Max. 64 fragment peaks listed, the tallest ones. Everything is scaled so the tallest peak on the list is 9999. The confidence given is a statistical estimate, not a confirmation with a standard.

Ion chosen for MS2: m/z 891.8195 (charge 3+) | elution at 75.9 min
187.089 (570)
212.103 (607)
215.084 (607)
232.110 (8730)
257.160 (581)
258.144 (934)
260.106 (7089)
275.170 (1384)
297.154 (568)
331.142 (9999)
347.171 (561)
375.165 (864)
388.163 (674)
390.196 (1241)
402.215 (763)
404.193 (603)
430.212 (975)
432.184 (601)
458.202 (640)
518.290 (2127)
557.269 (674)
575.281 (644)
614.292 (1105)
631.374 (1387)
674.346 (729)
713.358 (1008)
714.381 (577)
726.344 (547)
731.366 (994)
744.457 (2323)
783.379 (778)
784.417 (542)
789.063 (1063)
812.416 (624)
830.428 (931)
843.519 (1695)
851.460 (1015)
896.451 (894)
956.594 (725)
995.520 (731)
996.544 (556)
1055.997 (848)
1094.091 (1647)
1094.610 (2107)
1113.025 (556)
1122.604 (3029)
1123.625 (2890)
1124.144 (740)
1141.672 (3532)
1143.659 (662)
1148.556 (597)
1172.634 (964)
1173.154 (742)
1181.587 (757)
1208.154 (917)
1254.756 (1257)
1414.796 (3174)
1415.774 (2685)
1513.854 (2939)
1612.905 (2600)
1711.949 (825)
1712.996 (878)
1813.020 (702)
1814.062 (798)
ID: C[+57.0215]VAVGPGGYTVVVC[+57.0215]IGQIVLLKDQK (almost certain)
Modifications: carbamidomethylation on C1 and carbamidomethylation on C14 | Chemical formula: C119H201N31O34S2 | Monoisotopic mass: 2672.4394 Da | Error: -1.0 ppm | Backbone bonds with an ion: 17 of 24 | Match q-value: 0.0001 | Species: Mus musculus | Stretches of unproven order: C1-V2, P6-Y9, T10-V11, G16-Q17, Q24-K25
Ions assigned:
187.089 (570) (y3-NH3++)
212.103 (607) (internal GPG)
215.084 (607) (unassigned)
232.110 (8730) (a2)
257.160 (581) (y2-H2O)
258.144 (934) (y2-NH3)
260.106 (7089) (b2)
275.170 (1384) (y2)
297.154 (568) (unassigned)
331.142 (9999) (b3)
347.171 (561) (unassigned)
375.165 (864) (internal PGGY)
388.163 (674) (unassigned)
390.196 (1241) (y3)
402.215 (763) (a4)
404.193 (603) (unassigned)
430.212 (975) (b4)
432.184 (601) (unassigned)
458.202 (640) (unassigned)
518.290 (2127) (y4)
557.269 (674) (unassigned)
575.281 (644) (internal PGGYTV)
614.292 (1105) (unassigned)
631.374 (1387) (y5)
674.346 (729) (unassigned)
713.358 (1008) (unassigned)
714.381 (577) (unassigned)
726.344 (547) (unassigned)
731.366 (994) (unassigned)
744.457 (2323) (y6)
783.379 (778) (unassigned)
784.417 (542) (unassigned)
789.063 (1063) (unassigned)
812.416 (624) (unassigned)
830.428 (931) (unassigned)
843.519 (1695) (y7)
851.460 (1015) (unassigned)
896.451 (894) (unassigned)
956.594 (725) (y8)
995.520 (731) (unassigned)
996.544 (556) (unassigned)
1055.997 (848) (unassigned)
1094.091 (1647) (y20++)
1094.610 (2107) (unassigned)
1113.025 (556) (unassigned)
1122.604 (3029) (y21++)
1123.625 (2890) (unassigned)
1124.144 (740) (unassigned)
1141.672 (3532) (y10)
1143.659 (662) (unassigned)
1148.556 (597) (unassigned)
1172.634 (964) (unassigned)
1173.154 (742) (unassigned)
1181.587 (757) (unassigned)
1208.154 (917) (unassigned)
1254.756 (1257) (y11)
1414.796 (3174) (y12)
1415.774 (2685) (unassigned)
1513.854 (2939) (y13)
1612.905 (2600) (y14)
1711.949 (825) (unassigned)
1712.996 (878) (unassigned)
1813.020 (702) (y16)
1814.062 (798) (unassigned)

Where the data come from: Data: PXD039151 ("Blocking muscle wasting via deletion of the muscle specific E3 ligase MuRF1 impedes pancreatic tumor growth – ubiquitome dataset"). Derived from Mus musculus. The study asks whether the muscle-specific E3 ubiquitin ligase MuRF1 is required for muscle wasting caused by pancreatic cancer. Wild-type and MuRF1 knockout mice received orthotopic KPC pancreatic tumor cells or saline (sham), and tibialis anterior muscles were collected over tumor progression. This dataset covers the ubiquitinome, measured on pooled muscle samples per group. The sample: material: tibialis anterior muscle (pooled); extract: diGly (K-ε-GG) ubiquitin remnant peptide enrichment. The peptides result from digestion with trypsin. Fragmentation was carried out by HCD, with Orbitrap Fusion Lumos as the instrument.